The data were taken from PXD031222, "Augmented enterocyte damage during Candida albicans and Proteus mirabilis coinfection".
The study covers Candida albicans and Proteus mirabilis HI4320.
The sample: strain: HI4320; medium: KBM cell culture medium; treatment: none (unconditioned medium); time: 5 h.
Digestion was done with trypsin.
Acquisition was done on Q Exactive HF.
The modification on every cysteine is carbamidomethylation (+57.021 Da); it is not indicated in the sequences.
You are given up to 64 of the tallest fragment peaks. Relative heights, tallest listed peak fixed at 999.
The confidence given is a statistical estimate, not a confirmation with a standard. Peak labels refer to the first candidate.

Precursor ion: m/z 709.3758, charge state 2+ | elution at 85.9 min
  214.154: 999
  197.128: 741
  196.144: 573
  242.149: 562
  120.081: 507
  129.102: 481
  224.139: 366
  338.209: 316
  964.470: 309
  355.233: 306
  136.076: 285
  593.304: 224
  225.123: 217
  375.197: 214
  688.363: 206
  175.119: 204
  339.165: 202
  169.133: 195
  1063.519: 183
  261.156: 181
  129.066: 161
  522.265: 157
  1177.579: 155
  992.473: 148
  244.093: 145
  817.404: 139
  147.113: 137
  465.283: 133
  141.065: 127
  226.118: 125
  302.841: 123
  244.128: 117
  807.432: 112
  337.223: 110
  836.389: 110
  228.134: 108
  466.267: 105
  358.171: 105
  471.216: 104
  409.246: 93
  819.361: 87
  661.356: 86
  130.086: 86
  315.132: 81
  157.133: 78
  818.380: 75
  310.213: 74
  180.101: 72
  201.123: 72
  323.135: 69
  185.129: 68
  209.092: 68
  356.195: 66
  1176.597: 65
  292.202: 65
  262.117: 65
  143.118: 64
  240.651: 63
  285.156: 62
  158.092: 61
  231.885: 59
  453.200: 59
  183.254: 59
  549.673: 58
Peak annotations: 147.113 y1 +K | 261.156 y2 +N | 375.197 y3 +N | 522.265 y4 +F | 593.304 y5 +A | 836.389 y7 +QD | 992.473 y9 +GV | 1063.519 y10 +A | 1176.597 y11 +L | 242.149 b2 +QL | 355.233 b3 +L | 129.102 y1-H2O | 130.086 y1-NH3 | 244.128 y2-NH3 | 358.171 y3-NH3 | 818.380 y7-H2O | 819.361 y7-NH3 | 224.139 b2-H2O | 225.123 b2-NH3 | 337.223 b3-H2O | 338.209 b3-NH3 | 409.246 b4-NH3 | 465.283 b5-H2O | 466.267 b5-NH3 | 807.432 b8-H2O | 214.154 a2 | 129.066 internal AG | 157.133 internal LA-CO | 185.129 internal LA | 228.134 internal VQ | 244.093 internal QD | 262.117 internal FN | 285.156 internal GVQ | 356.195 internal AGVQ | 120.081 immonium F
Candidate sequences:
1. QLLAGVQDAFNNK 0.99
Precursor error: +0.6 ppm; Matched intensity: 61%; Cleavages seen: 9 of 12; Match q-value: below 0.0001; Organism: Proteus mirabilis